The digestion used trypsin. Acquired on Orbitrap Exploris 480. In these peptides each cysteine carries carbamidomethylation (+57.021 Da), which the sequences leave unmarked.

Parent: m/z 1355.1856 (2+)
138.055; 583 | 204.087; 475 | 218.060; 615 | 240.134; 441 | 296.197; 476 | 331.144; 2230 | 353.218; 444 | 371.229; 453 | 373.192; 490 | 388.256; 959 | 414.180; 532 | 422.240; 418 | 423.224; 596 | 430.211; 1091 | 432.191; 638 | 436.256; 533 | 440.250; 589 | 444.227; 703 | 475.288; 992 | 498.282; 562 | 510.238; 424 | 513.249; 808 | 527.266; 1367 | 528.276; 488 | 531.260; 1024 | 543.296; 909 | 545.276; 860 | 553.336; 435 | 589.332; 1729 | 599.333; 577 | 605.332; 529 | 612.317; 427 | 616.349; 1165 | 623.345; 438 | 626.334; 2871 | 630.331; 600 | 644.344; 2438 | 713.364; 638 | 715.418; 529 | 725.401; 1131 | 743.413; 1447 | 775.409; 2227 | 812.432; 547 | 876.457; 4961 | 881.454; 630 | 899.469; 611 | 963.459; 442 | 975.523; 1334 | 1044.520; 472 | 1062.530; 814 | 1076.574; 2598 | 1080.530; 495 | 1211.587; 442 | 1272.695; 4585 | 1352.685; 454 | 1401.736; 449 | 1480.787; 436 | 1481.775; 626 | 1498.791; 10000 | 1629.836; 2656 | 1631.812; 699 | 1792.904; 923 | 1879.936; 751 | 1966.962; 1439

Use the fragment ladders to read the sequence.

Given a precursor m/z of 1355.1856 and a charge of 2+, the neutral mass equals 2708.357 Da.

y ladder, starting at 19.018 for water plus a proton, read from the C-terminus:
y? 388.256: +369.238 = a gap, not read here
y? 475.288: +87.032 = S
y? 589.332: +114.044 = N
y? 775.409: +186.077 = W
y? 876.457: +101.048 = T
y? 975.523: +99.066 = V
y? 1076.574: +101.051 = T
y? 1272.695: +196.121 = a gap (could be P + V, in either order)
y? 1401.736: +129.041 = E
y? 1498.791: +97.055 = P
y? 1629.836: +131.045 = M
y? 1792.904: +163.068 = Y
y? 1879.936: +87.032 = S
y? 1966.962: +87.026 = S
Remaining mass between the last y ion and MH+: 742.40 = a gap, not read here

b fragments, read from the N-terminus, starting with one proton (1.007):
b? 371.229: +370.222 = a gap, not read here
b? 531.260: +160.031 = C(+57.02)
b? 644.344: +113.084 = L/I
b? 743.413: +99.069 = V
b? 1080.530: +337.117 = a gap, not read here
b? 1211.587: +131.057 = M

Result: {370.222}CLVSSYMPE{196.121}TVTWNS{369.238}, incomplete where a mass is shown. L = Leu or Ile.

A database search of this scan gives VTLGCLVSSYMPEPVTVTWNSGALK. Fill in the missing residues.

VTLG accounts for the 370.222 gap (calc. 370.222).
PV accounts for the 196.121 gap (calc. 196.121).
GALK accounts for the 369.238 gap (calc. 369.238).
Its calculated mass is 2708.355 Da, and the precursor gives 2708.357.

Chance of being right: 0.99
Fragment assignments:
1498.791 y14
876.457 y8
1272.695 y12
626.334 b6-H2O
1629.836 y15
1076.574 y10
644.344 b6
331.144 int LGC
775.409 y7
589.332 y6
743.413 b7
1966.962 y18
975.523 y9
616.349 a6
725.401 b7-H2O
430.211 int GCLV
531.260 b5
475.288 y5
388.256 y4
1792.904 y16
1062.530 b10-H2O
513.249 b5-H2O
1879.936 y17
444.227 int LGCL
432.191 int TLGC
1481.775 y14-NH3
218.060 int GC
899.469 b9-H2O
423.224 int PEPV
812.432 b8-H2O
715.418 a7
1080.530 b10
373.192 int CLV
296.197 b3-H2O
371.229 b4
1401.736 y13
353.218 b4-H2O
1211.587 b11
623.345 int PEPVTV
1480.787 y14-H2O